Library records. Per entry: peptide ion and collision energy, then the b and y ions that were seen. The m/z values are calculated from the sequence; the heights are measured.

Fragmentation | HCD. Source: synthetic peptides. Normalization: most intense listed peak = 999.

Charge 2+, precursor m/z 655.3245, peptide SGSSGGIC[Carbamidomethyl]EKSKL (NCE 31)
145.061	380	b2
232.093	440	b3
260.197	420	y2
347.229	440	y3
475.324	430	y4
496.266	420	y9²⁺
539.782	719	y10²⁺
583.298	919	y11²⁺
589.777	819	b12²⁺
611.808	350	y12²⁺
764.397	799	y6
877.481	380	y7
934.503	639	y8
991.524	999	y9
1050.452	340	b11

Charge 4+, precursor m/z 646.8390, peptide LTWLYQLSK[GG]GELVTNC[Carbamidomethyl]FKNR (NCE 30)
175.119	110	y1
215.139	629	b2
289.162	100	y2
362.682	40	y5²⁺
401.218	300	b3
417.257	80	y3
470.227	260	y7²⁺
514.302	120	b4
519.761	280	y8²⁺
527.272	100	y12³⁺
556.283	220	y13³⁺
564.325	100	y4
576.303	270	y9²⁺
593.977	170	y14³⁺
636.663	140	y15³⁺
640.824	130	y10²⁺
669.335	919	y11²⁺
677.366	50	b5
691.018	679	y16³⁺
724.356	90	y5
728.713	430	y17³⁺
790.404	390	y12²⁺
805.424	90	b6
824.422	130	y19³⁺
833.920	919	y13²⁺
838.399	200	y6
890.462	999	y14²⁺
939.447	470	y7
954.491	470	y15²⁺
1036.023	889	y16²⁺
1038.515	170	y8
1092.565	320	y17²⁺
1151.599	70	y9
1337.663	90	y11

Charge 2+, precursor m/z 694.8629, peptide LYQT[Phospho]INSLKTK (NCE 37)
147.113	460	y1
248.160	739	y2
277.155	360	b2
376.255	440	y3
489.340	260	y4
576.372	350	y5
638.321	80	y10²⁺
690.414	999	y6
803.499	509	y7

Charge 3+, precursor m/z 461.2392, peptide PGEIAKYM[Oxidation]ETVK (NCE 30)
147.113	589	y1
155.081	270	b2
246.181	90	y2
284.124	390	b3
312.157	20	y5²⁺
347.229	70	y3
380.205	20	b7²⁺
393.689	30	y6²⁺
397.208	180	b4
457.736	170	y7²⁺
468.245	170	b5
476.271	120	y4
493.255	230	y8²⁺
518.244	30	b9²⁺
549.797	240	y9²⁺
568.768	100	b10²⁺
614.318	180	y10²⁺
623.307	160	y5
642.829	999	y11²⁺
786.370	330	y6
914.465	130	y7
985.502	170	y8

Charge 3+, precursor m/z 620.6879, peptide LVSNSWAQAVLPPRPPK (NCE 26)
213.160	250	b2
300.192	20	b3
341.218	30	y3
346.216	150	y6²⁺
402.758	30	y7²⁺
501.267	10	b5
551.840	10	y10²⁺
587.359	50	y11²⁺
594.372	60	y5
680.398	70	y12²⁺
691.425	709	y6
723.914	80	y13²⁺
758.383	10	b7
780.936	80	y14²⁺
804.509	160	y7
824.452	999	y15²⁺
873.986	80	y16²⁺
886.442	20	b8
903.577	60	y8
957.479	110	b9
974.615	40	y9
1056.547	40	b10
1102.673	10	y10
1173.710	20	y11

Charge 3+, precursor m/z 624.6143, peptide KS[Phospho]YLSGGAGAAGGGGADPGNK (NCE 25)
147.113	30	y1
261.156	10	y2
318.177	10	y3
330.144	10	b5²⁺
358.172	70	y8²⁺
386.683	60	y9²⁺
415.230	589	y4
422.684	30	b8²⁺
450.712	180	y11²⁺
451.194	190	b9²⁺
486.713	310	b10²⁺
514.741	40	y13²⁺
522.232	120	b11²⁺
530.257	190	y5
550.742	40	b12²⁺
572.248	40	b4
579.253	50	b13²⁺
601.294	90	y6
607.281	30	y16²⁺
607.764	50	b14²⁺
650.797	20	y17²⁺
658.315	240	y7
671.793	20	b16²⁺
715.337	310	y8
729.306	60	b17²⁺
772.358	440	y9
829.380	999	y10
844.360	50	b8
900.417	250	y11
901.382	370	b9
971.454	20	y12
972.419	350	b10
1028.476	20	y13
1043.456	120	b11
1100.477	20	b12

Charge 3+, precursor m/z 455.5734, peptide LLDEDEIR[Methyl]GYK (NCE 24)
147.113	10	y1
227.175	70	b2
390.224	20	y6²⁺
447.738	30	y7²⁺
512.259	90	y8²⁺
569.772	999	y9²⁺
626.314	450	y10²⁺
650.398	10	y5
779.441	10	y6
894.468	20	y7

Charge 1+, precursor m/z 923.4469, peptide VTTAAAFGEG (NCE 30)
201.123	389	b2
205.082	166	y2
262.103	500	y3
373.208	402	b4
409.172	763	y4
444.245	999	b5
480.209	389	y5
515.282	999	b6
662.351	208	b7

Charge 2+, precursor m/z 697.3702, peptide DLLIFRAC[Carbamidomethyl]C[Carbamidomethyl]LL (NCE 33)
132.102	80	y1
229.118	999	b2
245.186	140	y2
342.202	729	b3
405.217	60	y3
455.286	90	b4
565.247	20	y4
575.281	20	b9²⁺
758.456	90	b6
792.385	160	y6
829.493	60	b7
939.454	659	y7
989.524	100	b8
1052.538	470	y8
1149.554	190	b9
1165.622	160	y9
1262.638	40	b10